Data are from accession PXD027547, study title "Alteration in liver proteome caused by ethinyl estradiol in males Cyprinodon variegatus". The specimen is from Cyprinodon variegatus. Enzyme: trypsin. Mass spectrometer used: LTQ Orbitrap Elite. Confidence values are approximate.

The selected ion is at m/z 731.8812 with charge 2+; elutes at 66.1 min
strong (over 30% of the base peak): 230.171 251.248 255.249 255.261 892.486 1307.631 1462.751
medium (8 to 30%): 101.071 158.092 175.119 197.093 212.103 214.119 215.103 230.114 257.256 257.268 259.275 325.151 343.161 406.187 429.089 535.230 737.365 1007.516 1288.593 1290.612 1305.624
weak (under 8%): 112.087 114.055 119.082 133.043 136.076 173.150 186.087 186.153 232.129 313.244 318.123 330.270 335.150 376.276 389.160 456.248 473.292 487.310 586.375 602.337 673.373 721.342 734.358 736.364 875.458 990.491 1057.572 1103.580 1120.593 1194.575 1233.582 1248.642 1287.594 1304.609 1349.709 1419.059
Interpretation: [Acetyl]-ATQIDK[TMT6plex]EAC[Carbamidomethyl]R (prob. 99%)
Mods: acetylation on the N-terminus, a TMT 6/10/11-plex tag on K6 and carbamidomethylation on C9
Formula: C57[13C]4H104N17[15N]O21S
Calculated monoisotopic mass: 1461.7449 Da
Explained intensity: 35%
Bond coverage: 9 of 9
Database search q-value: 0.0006
Neutral mass: 1461.748 Da
Identified fragments:
- 230.171: tag ion
- 892.486: y_5
- 1462.751: prec
- 175.119: y_1
- 406.187: y_3
- 325.151: b_3-H2O
- 215.103: b_2
- 197.093: b_2-H2O
- 101.071: imm(Q)
- 343.161: b_3
- 1007.516: y_6
- 158.092: y_1-NH3
- 535.230: y_4
- 318.123: y_2-NH3
- 1103.580: y_7-NH3
- 990.491: y_6-NH3
- 1120.593: y_7
- 114.055: b_1
- 335.150: y_2
- 1349.709: y_9
- 673.373: int DK[TMT6plex]EA
- 456.248: b_4
- 133.043: imm(C(cam))
- 602.337: int DK[TMT6plex]E
- 389.160: y_3-NH3
- 1057.572: b_7
- 586.375: int IDK[TMT6plex]
- 112.087: imm(R-NH3)
- 875.458: y_5-NH3